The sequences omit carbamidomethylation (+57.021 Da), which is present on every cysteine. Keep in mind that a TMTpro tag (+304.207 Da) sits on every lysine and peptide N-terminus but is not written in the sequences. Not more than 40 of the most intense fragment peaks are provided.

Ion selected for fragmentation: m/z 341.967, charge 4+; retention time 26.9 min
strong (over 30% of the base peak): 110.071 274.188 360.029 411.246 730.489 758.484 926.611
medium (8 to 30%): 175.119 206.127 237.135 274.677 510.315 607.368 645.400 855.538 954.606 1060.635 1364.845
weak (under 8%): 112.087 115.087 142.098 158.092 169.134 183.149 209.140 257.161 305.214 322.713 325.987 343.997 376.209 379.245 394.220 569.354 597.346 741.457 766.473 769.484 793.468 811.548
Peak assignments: 175.119 -> y1 +R; 274.188 -> y2 +V; 411.246 -> y3 +H; 206.127 -> y3²⁺; 510.315 -> y4 +V; 607.368 -> y5 +P; 274.677 -> b2²⁺ +SR; 645.400 -> b3 +P; 758.484 -> b4 +L; 855.538 -> b5 +P; 954.606 -> b6 +V; 158.092 -> y1-NH3; 257.161 -> y2-NH3; 394.220 -> y3-NH3; 741.457 -> b4-NH3; 730.489 -> a4; 926.611 -> a6; 1364.845 -> p; 209.140 -> internal VH-CO; 237.135 -> internal VH; 110.071 -> immonium H; 112.087 -> immonium R-NH3; 305.214 -> whole tag
Matches:
  SRPLPVHVR (0.99)
PTMs: only the fixed ones; Molecular formula: C55[13C]7H106N18[15N]2O14; Matched intensity: 83%; Backbone bonds with an ion: 7 of 8; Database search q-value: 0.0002; Observed mass: 1363.839 Da

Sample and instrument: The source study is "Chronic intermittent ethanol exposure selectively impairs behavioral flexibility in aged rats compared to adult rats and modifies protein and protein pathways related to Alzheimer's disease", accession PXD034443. The sample was prepared from Rattus norvegicus. Sample conditions: material: hippocampus; time: aged (70 weeks old at start); tmt mix: ethanol gavage and water gavage rats; fraction: 7. The proteins had been digested by trypsin. Spectra from Q Exactive HF.